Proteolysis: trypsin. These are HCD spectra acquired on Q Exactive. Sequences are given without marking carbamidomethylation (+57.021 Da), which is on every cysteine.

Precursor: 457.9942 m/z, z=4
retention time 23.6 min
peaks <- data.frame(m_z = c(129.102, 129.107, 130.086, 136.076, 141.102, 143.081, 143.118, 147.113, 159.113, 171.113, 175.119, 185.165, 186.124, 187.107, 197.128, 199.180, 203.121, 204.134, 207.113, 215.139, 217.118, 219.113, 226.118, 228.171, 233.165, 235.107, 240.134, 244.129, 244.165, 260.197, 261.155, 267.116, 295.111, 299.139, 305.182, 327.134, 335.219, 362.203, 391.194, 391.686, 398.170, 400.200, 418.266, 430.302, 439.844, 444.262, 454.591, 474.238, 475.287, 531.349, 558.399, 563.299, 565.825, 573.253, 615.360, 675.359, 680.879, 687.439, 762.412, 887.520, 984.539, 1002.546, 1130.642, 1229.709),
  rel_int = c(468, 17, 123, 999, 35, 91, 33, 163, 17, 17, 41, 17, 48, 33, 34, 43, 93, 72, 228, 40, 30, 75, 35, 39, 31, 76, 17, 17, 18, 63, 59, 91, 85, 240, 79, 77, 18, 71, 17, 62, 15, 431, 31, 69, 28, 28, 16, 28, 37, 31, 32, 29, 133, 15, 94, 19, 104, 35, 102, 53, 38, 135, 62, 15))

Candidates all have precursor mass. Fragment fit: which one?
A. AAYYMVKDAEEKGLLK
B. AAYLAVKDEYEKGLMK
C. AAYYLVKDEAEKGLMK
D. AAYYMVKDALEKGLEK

A, which is AAYYMVKDAEEKGLLK.

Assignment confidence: very high
Interpreted peaks: 136.076 is immonium Y; 129.102 is y1-H2O; 299.139 is int(YY-CO); 207.113 is int(AY-CO); 147.113 is y1; 1002.546 is y9; 565.825 is y10++; 130.086 is y1-NH3; 680.879 is y12++; 762.412 is y13++; 615.360 is y11++; 143.081 is b2; 267.116 is int(YM-CO); 295.111 is int(YM); 327.134 is int(YY); 235.107 is int(AY); 430.302 is y4; 260.197 is y2; 1130.642 is y10; 887.520 is y8; 186.124 is int(KG); 228.171 is int(VK); 984.539 is y9-H2O; 687.439 is y6; 143.118 is int(GL-CO); 558.399 is y5; 444.262 is y8++; 474.238 is int(MVKD); 335.219 is y6-H2O++; 244.129 is int(KD); 171.113 is int(GL); 1229.709 is y11; 398.170 is int(AYY)